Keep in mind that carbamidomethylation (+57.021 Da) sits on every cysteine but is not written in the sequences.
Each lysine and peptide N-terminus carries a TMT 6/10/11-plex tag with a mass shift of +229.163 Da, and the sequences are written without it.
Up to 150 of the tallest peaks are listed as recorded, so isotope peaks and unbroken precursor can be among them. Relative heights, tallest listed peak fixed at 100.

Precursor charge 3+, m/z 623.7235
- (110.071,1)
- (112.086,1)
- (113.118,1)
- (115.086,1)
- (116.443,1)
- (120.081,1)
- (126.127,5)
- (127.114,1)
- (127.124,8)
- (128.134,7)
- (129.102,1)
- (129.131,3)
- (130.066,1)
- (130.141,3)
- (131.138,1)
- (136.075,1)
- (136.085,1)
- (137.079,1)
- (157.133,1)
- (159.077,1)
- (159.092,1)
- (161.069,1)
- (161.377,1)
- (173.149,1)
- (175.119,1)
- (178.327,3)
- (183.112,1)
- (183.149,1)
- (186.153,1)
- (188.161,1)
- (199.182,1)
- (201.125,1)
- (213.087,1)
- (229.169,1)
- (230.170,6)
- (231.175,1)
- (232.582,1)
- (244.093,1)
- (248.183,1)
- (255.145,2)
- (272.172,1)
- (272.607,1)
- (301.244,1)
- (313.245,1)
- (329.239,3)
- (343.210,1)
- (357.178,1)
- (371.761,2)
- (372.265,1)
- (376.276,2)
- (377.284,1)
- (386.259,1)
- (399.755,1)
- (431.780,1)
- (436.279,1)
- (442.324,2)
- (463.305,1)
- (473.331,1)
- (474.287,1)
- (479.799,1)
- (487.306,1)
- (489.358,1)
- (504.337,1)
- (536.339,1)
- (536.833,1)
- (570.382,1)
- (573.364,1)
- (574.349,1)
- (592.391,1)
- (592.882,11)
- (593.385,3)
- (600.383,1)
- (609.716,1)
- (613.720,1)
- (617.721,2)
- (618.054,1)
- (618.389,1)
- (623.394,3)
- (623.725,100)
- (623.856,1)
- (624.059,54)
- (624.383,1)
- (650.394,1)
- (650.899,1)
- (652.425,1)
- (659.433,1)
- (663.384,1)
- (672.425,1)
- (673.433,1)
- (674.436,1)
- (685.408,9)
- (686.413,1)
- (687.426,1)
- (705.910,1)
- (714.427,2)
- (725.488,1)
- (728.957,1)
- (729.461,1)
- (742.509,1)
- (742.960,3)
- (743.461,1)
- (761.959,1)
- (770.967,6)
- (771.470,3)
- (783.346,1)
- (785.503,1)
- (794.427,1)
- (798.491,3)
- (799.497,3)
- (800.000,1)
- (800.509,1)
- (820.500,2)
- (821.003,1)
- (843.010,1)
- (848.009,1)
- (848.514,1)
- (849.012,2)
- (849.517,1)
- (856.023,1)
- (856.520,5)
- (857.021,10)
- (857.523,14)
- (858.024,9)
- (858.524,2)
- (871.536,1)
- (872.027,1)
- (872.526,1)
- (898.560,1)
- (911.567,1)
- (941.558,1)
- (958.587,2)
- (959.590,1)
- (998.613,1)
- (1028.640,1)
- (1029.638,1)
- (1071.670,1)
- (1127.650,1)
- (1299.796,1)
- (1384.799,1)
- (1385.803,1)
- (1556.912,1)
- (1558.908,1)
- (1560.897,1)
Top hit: VLQDLLSEKLPR
Confidence in the match: 99%
Close rivals: none close
PTMs: only the fixed ones
Monoisotopic mass: 1868.1501 Da
Precursor mass error: -0.8 ppm
Bonds covered: 11 of 11
Source protein: TBC1 domain family member 2A (TBC1D2, Q9BYX2)
Residues: 762-773
Species: Homo sapiens
Neutral mass: 1868.149 Da
Residues whose order the peaks leave open: none
Ion assignments: 623.725: parent³⁺, 624.059: parent³⁺ isotope, 592.882: y8²⁺, 685.408: b4, 127.124: tag reporter, 128.134: tag reporter, 230.170: tag ion, 770.967: y11²⁺, 126.127: tag reporter, 593.385: y8²⁺ isotope, 129.131: tag reporter, 742.960: b9²⁺, 799.497: b10²⁺, 130.141: tag reporter, 798.491: b5, 329.239: b1, 771.470: y11²⁺ isotope, 371.761: y4²⁺, 958.587: y6, 617.721: parent-H2O³⁺, 714.427: y10²⁺, 442.324: b2, 255.145: y2-NH3, 618.054: parent-H2O³⁺ isotope, 272.172: y2, 175.119: y1, 301.244: a1, 686.413: b4 isotope, 570.382: b3, 131.138: tag reporter, 536.339: y7²⁺, 800.000: b10²⁺ isotope, 743.461: b9²⁺ isotope, 1071.670: y7, 911.567: b6, 687.426: int(LSEK), 479.799: y6²⁺, 1127.650: b8, 941.558: y6-NH3, 487.306: int(EK), 357.178: int(LQD), 959.590: y6 isotope, 618.389: parent-H2O³⁺ 2nd isotope, 650.394: y9²⁺, 1299.796: y9, 372.265: y4²⁺ isotope, 998.613: b7, 705.910: y10-NH3²⁺, 761.959: y11-H2O²⁺, 201.125: int(LS), 800.509: b10²⁺ 2nd isotope, 742.509: y4, 725.488: y4-NH3, 436.279: y5²⁺, 244.093: int(QD), 650.899: y9²⁺ isotope, 183.112: int(LS-H2O), 231.175: tag ion isotope, 112.086: imm R-NH3

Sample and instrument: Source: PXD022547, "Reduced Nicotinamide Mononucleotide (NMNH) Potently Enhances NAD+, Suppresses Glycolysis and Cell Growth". Taxon: Homo sapiens. Protein digestion was performed with trypsin. Tandem mass spectra were obtained on Orbitrap Fusion Lumos by means of HCD fragmentation.